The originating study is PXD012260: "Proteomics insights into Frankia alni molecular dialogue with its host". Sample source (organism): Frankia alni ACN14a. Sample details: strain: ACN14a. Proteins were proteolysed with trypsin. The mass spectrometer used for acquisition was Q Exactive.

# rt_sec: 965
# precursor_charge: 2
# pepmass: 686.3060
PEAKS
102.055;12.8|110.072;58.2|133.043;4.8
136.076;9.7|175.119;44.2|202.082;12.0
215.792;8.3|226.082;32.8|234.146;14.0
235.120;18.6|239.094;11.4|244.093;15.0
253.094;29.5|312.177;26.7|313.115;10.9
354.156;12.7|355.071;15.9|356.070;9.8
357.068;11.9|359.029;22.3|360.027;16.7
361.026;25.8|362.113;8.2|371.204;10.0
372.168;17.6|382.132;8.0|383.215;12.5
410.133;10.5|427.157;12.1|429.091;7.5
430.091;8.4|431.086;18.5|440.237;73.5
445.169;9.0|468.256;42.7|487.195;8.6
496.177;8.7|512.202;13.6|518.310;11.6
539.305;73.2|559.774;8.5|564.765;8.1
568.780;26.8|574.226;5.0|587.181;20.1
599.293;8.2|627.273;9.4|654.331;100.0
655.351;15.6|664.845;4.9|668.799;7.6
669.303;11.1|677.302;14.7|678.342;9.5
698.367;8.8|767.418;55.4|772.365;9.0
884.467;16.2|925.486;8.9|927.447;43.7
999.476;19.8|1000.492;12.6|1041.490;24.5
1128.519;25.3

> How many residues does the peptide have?
It contains 12 residues.

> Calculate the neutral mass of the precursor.
1370.597 Da, found by subtracting 1.00728 from the m/z and multiplying the difference by 2.

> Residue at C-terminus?
Arginine, written R.

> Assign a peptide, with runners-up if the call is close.
ENSNC(+57.02)IDVGAHR
Match probability: 0.99

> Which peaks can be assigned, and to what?
102.055: a1
110.072: Imm-H
133.043: Imm-C(cam)
175.119: y1
202.082: int. NS
226.082: b2-H2O
244.093: b2
312.177: y2
313.115: b3-H2O
362.113: int. SNC(+57.02)
383.215: y3
427.157: b4-H2O
440.237: y4
445.169: b4
539.305: y5
564.765: y10^2
654.331: y6
677.302: parent-H2O^2
767.418: y7
927.447: y8
1041.490: y9
1128.519: y10
Likely interfering peptide: AYHDSVVMPHSK, charge 2, m/z 685.83; its peaks: y2 234.146, y3 371.204, b3 372.168, y4 468.256, b4 487.195, b5 574.226, y5 599.293, y6 698.367, b7 772.365, y8 884.467